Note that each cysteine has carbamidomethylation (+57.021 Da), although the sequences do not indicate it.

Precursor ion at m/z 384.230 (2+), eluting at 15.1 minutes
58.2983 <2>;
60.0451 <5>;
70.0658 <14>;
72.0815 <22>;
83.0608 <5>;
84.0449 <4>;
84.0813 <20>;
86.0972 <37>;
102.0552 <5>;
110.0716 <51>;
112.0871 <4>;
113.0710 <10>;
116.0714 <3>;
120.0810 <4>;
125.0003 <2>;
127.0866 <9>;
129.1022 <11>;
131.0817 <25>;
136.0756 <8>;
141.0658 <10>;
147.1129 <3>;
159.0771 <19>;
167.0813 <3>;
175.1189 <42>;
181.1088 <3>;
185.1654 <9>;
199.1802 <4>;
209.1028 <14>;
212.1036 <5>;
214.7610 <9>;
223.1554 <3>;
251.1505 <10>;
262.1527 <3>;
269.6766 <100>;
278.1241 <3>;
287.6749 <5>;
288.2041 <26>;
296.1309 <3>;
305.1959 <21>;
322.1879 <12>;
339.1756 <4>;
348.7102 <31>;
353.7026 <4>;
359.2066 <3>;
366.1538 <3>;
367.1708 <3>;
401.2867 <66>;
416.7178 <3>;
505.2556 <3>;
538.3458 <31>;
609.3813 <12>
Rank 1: ASAHLIR
Certainty: 0.99
Intensity explained: 76% | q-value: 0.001 | From protein: Beta-glucuronidase (DPMN_007002, A0A9D4MWH5) | Position in protein: 617-623 | Measured neutral mass: 766.445 Da | Stretches of unproven order: none
Identified fragments:
58.2983 <2> [unknown];
60.0451 <5> [S immonium];
70.0658 <14> [unknown];
72.0815 <22> [unknown];
83.0608 <5> [unknown];
84.0449 <4> [unknown];
84.0813 <20> [unknown];
86.0972 <37> [L/I immonium];
102.0552 <5> [unknown];
110.0716 <51> [H immonium];
112.0871 <4> [R-NH3 immonium];
113.0710 <10> [unknown];
116.0714 <3> [unknown];
120.0810 <4> [unknown];
125.0003 <2> [unknown];
127.0866 <9> [unknown];
129.1022 <11> [unknown];
131.0817 <25> [a2];
136.0756 <8> [unknown];
141.0658 <10> [b2-H2O];
147.1129 <3> [unknown];
159.0771 <19> [b2];
167.0813 <3> [unknown];
175.1189 <42> [y1];
181.1088 <3> [int AH-CO];
185.1654 <9> [unknown];
199.1802 <4> [unknown];
209.1028 <14> [int AH];
212.1036 <5> [b3-H2O];
214.7610 <9> [unknown];
223.1554 <3> [int HL-CO];
251.1505 <10> [int HL];
262.1527 <3> [unknown];
269.6766 <100> [y4(2+)];
278.1241 <3> [unknown];
287.6749 <5> [unknown];
288.2041 <26> [y2];
296.1309 <3> [unknown];
305.1959 <21> [y5(2+)];
322.1879 <12> [int AHL];
339.1756 <4> [a4];
348.7102 <31> [y6(2+)];
353.7026 <4> [unknown];
359.2066 <3> [unknown];
366.1538 <3> [unknown];
367.1708 <3> [b4];
401.2867 <66> [y3];
416.7178 <3> [unknown];
505.2556 <3> [unknown];
538.3458 <31> [y4];
609.3813 <12> [y5]

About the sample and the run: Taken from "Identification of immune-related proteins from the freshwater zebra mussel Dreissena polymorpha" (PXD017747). The specimen is from Dreissena polymorpha. Proteins were subjected to digestion with trypsin. MS used: Q Exactive HF.